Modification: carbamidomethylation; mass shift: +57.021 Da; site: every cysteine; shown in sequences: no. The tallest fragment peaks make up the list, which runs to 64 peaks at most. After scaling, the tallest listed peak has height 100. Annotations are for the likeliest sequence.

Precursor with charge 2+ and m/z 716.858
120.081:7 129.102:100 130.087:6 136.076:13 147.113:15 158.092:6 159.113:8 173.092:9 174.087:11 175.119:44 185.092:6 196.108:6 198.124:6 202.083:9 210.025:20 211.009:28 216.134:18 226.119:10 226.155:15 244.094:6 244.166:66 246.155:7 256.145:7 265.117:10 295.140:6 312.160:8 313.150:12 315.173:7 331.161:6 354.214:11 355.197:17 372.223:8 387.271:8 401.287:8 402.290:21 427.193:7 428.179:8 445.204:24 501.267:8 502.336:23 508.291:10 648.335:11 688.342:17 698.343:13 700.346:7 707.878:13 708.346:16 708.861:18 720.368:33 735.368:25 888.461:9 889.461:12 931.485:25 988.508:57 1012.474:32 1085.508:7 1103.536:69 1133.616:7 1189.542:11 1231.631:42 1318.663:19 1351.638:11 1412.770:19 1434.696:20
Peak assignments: 147.11 y1 +K, 244.17 y2 +P, 372.22 y3 +Q, 501.27 y4 +E, 648.34 y5 +F, 735.37 y6 +S, 931.49 y8 +PV, 988.51 y9 +G, 1103.54 y10 +D, 1231.63 y11 +K, 1318.66 y12 +S, 202.08 b2 +NS, 445.20 b4 +KD, 698.34 b7 +GPV, 1189.54 b11, 129.10 y1-H2O, 130.09 y1-NH3, 226.16 y2-H2O, 354.21 y3-H2O, 355.20 y3-NH3, 313.15 b3-NH3, 427.19 b4-H2O, 428.18 b4-NH3, 174.09 a2, 708.35 precursor-NH3 2+, 198.12 internal-QP-CO, 216.13 internal-SK, 226.12 internal-QP, 331.16 internal-SKD, 120.08 F immonium
Peptide call: NSKDGPVSFEQPK (very strong, 99%)
Modifications: none
Formula: C62H97N17O22
Calculated mass: 1431.6994 Da
Matched intensity: 58%
Neutral mass: 1431.701 Da
Cleavage: one end was not made by the enzyme
Stretches of unproven order: P6-V7

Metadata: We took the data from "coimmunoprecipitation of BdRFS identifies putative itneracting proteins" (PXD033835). The sample was sourced from Brachypodium distachyon. Recorded for this sample: material: leaf; health: healthy; extract: co-immunoprecipitation eluate, in-gel trypsin digest. Peptides were generated by digestion with trypsin. For these measurements the instrument was Q Exactive HF. Fragment peaks have been charge-reduced to 1+ wherever their charge could be determined.